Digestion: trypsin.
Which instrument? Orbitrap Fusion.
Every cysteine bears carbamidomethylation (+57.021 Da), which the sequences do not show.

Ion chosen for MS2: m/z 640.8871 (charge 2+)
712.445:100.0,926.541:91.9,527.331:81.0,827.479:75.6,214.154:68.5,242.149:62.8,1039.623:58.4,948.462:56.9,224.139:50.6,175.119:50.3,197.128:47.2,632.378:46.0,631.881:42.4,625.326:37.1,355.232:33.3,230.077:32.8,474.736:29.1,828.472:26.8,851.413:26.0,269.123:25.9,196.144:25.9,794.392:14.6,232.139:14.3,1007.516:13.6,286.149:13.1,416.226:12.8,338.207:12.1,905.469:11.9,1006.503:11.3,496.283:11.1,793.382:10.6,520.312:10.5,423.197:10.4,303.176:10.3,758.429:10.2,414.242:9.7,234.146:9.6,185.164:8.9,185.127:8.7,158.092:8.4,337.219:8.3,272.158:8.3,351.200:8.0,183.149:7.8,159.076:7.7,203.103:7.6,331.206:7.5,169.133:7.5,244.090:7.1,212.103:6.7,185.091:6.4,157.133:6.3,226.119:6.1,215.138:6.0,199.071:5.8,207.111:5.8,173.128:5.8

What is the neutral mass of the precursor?
1279.760 Da, calculated as (m/z − 1.00728) × 2.

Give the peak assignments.
175.119 y1; 232.139 y2; 331.206 y3; 527.331 y5; 712.445 y7; 827.479 y8; 414.242 y8^2; 926.541 y9; 1039.623 y10; 520.312 y10^2; 242.149 b2; 355.232 b3; 158.092 y1-NH3; 224.139 b2-H2O; 337.219 b3-H2O; 338.207 b3-NH3; 214.154 a2; 631.881 precursor-H2O^2; 632.378 precursor-NH3^2; 169.133 int(PV-CO); 197.128 int(PV)

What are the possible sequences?
1) QLIVDGKPVVGR - almost certain